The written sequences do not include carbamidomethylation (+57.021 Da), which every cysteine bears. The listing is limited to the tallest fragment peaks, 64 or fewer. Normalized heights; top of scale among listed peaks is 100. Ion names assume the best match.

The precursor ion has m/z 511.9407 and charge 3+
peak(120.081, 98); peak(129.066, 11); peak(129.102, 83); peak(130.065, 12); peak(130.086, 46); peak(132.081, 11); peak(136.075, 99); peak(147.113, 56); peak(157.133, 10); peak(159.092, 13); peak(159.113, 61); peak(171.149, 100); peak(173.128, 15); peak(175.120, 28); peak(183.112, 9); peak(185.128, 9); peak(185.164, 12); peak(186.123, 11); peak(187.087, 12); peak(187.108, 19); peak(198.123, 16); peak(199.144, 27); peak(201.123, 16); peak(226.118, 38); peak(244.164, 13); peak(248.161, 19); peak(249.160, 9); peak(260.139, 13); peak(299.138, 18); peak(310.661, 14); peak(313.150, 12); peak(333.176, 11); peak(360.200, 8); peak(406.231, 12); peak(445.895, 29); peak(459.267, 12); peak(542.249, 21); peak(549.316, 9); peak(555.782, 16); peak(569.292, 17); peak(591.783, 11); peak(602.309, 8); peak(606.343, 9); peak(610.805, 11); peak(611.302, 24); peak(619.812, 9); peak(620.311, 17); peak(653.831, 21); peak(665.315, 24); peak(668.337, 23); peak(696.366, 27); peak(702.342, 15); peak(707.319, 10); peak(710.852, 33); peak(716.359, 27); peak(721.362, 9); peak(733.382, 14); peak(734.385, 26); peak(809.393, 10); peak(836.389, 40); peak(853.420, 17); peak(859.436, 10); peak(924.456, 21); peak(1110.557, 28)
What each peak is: 120.081 is immonium F | 129.102 is y1-H2O | 130.086 is y1-NH3 | 136.075 is immonium Y | 147.113 is y1 | 159.113 is internal-SV-CO | 171.149 is a2 | 187.108 is internal-SV | 198.123 is internal-PQ-CO | 199.144 is b2 | 226.118 is internal-PQ | 248.161 is y2 | 313.150 is internal-PQS | 406.231 is y4 | 445.895 is y12+++ | 555.782 is y10++ | 569.292 is y5 | 610.805 is y11-H2O++ | 611.302 is y11-NH3++ | 619.812 is y11++ | 620.311 is internal-PQSVAH | 668.337 is y12++ | 716.359 is y6 | 836.389 is y7-NH3 | 853.420 is y7 | 924.456 is y8 | 1110.557 is y10
Ranking:
* VVPQSVAHFYSATK, probability 99%
Modifications: none; Chemical formula: C71H108N18O20; Calculated monoisotopic mass: 1532.7987 Da; Intensity explained: 65%; Cleavages seen: 10 of 13; Order not shown by the fragments: S5-V6, S11-A12

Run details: The proteins underwent trypsin digestion. Data were collected with HCD fragmentation on Q Exactive HF.